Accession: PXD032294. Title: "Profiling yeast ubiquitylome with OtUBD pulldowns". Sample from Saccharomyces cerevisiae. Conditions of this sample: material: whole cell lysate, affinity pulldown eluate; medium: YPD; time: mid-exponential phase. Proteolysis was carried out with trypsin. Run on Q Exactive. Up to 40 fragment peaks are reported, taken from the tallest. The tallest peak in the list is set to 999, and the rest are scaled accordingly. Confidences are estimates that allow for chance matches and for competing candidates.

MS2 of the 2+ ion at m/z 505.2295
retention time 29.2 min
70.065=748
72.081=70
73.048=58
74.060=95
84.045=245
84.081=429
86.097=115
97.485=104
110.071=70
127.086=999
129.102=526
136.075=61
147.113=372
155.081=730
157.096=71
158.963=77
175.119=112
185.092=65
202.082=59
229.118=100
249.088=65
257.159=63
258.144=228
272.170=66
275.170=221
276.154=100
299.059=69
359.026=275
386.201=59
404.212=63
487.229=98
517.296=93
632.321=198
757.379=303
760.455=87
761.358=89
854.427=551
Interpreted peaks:
147.113  y1 +K
275.170  y2 +Q
404.212  y3 +E
517.296  y4 +I
632.321  y5 +D
761.358  y6 +E
249.088  b2 +M[+15.9949]T
129.102  y1-H2O
257.159  y2-H2O
258.144  y2-NH3
386.201  y3-H2O
185.092  b2-CH4SO
74.060  T immonium
84.045  E-H2O immonium
84.081  K-NH3 immonium
86.097  L/I immonium
Top hit: M[+15.9949]TEDIEQK (0.99)
PTMs: oxidation on M1
Molecular formula: C40H68N10O18S
Theoretical neutral mass: 1008.4434 Da
Protein match: DNA-directed RNA polymerases I and III subunit RPAC2 (RPC19, P28000)
Taxon: Saccharomyces cerevisiae
Observed mass: 1008.444 Da
Stretches of unproven order: M1-T2